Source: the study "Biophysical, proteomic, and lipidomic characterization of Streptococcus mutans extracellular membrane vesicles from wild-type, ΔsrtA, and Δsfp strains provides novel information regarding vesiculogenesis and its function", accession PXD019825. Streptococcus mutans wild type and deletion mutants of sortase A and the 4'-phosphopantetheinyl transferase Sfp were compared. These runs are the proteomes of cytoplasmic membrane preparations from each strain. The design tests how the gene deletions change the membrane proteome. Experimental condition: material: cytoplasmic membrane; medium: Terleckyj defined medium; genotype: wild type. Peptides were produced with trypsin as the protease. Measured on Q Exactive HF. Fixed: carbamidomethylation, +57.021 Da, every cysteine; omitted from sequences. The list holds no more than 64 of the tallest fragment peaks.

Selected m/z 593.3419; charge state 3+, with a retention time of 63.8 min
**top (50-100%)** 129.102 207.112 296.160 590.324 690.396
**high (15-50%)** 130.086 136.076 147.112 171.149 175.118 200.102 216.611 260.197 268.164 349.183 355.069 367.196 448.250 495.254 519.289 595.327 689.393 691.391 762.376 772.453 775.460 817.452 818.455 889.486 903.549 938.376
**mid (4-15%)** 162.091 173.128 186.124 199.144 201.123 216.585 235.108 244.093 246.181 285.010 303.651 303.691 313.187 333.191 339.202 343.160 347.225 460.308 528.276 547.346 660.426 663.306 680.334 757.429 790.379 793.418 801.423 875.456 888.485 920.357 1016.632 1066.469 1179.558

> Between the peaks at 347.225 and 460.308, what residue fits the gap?
A residue mass of 113.084, that of leucine or isoleucine (L/I), matches the observed gap of 113.083.

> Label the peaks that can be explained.
147.112: y1, 246.181: y2, 347.225: y3, 460.308: y4, 547.346: y5, 660.426: y6, 775.460: y7, 903.549: y8, 1016.632: y9, 772.453: y14++, 235.108: b2, 663.306: b6, 762.376: b7, 875.456: b8, 129.102: y1-H2O, 130.086: y1-NH3, 207.112: a2, 333.191: int FGK, 343.160: int NEV

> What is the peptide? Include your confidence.
SFGKNEVLKDISLTVK (confidence 0.99)

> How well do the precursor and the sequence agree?
m/z calculated: 593.3401. Resulting error: +3.0 ppm.